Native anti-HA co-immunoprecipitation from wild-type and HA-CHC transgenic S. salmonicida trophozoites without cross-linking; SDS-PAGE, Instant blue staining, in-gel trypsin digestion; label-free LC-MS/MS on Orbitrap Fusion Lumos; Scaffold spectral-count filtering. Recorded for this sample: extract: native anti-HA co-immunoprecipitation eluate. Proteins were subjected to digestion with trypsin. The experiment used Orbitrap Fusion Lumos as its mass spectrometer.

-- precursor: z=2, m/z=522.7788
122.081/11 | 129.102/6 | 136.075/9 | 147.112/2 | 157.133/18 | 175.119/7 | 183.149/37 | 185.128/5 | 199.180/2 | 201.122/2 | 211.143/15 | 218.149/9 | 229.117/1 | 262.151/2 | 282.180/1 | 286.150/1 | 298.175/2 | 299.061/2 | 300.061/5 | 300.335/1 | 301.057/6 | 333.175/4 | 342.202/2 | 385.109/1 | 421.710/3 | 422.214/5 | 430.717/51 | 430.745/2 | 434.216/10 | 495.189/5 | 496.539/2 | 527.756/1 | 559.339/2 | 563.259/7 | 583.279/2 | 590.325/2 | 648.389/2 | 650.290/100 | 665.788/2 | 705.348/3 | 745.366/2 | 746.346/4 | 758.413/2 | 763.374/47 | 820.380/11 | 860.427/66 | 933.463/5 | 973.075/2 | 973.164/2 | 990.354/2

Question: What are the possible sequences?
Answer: AIPLSEMQR (confidence 0.99)

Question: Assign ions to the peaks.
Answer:
m/z 650.290: y5
m/z 860.427: y7
m/z 430.717: y7^2+
m/z 763.374: y6
m/z 183.149: IP-CO internal
m/z 157.133: a2
m/z 211.143: IP internal
m/z 434.216: y3
m/z 563.259: y4
m/z 175.119: y1
m/z 185.128: b2
m/z 746.346: y6-NH3
m/z 421.710: y7-H2O^2+
m/z 298.175: PLS internal
m/z 201.122: LS internal
m/z 745.366: y6-H2O
m/z 282.180: b3
m/z 286.150: y2-NH3

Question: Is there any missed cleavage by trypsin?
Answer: It has none.

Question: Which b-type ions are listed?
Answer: b2 and b3.

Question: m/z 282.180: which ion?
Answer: The annotation at m/z 282.180 is b3, which stands for the first 3 residues (AIP), charge 1+.

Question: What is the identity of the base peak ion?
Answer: Assignment for m/z 650.290: y5, i.e. the last 5 residues (SEMQR), charge 1+.